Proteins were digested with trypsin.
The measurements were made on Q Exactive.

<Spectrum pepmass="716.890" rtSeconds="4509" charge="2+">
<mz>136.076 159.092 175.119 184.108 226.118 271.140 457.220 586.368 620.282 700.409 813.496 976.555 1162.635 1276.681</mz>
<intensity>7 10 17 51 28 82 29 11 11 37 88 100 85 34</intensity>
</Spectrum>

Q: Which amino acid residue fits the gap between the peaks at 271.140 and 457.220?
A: The residue matching the gap of 186.080 is tryptophan (W), residue mass 186.079.

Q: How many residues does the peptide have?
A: 11 residues in total.

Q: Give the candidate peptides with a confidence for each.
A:
1. [+57.0215]-VNWYLNGQLIR [probable]

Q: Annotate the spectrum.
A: immonium Y at 136.08 | immonium W at 159.09 | y1 at 175.12 | b2 at 271.14 | b3 at 457.22 | y5 at 586.37 | b4 at 620.28 | y6 at 700.41 | y7 at 813.50 | y8 at 976.56 | y9 at 1162.64 | y10 at 1276.68

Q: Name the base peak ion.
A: What appears at m/z 976.555 is y8, namely the last 8 residues (YLNGQLIR), charge 1+.

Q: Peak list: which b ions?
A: b2, b3 and b4.